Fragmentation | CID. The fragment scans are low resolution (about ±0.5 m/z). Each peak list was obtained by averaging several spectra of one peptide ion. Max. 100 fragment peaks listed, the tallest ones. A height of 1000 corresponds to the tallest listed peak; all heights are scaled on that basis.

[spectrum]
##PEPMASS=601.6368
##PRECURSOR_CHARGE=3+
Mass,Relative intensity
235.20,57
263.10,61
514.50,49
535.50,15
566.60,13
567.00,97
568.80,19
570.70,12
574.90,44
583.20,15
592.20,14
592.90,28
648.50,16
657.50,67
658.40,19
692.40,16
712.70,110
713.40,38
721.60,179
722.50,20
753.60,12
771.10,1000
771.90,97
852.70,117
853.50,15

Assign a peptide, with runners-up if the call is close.
  VYVQEDVYDEFIKR	0.99

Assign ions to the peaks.
235.20 -> a2 | 263.10 -> b2 | 514.50 -> y12^3 | 592.90 -> y9^2 | 657.50 -> y10^2 | 712.70 -> y11-H2O^2 or y11-NH3^2 | 721.60 -> y11^2 | 771.10 -> y12^2 | 852.70 -> y13^2

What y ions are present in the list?
y9, y10, y11, y12 and y13.

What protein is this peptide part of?
Putative aldehyde dehydrogenase-like protein C9E9.09c (SPAC9E9.09c, O14293), residues 310 to 323.

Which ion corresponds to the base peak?
At m/z 771.10: y12^2, corresponding to the last 12 residues (VQEDVYDEFIKR), charge 2+.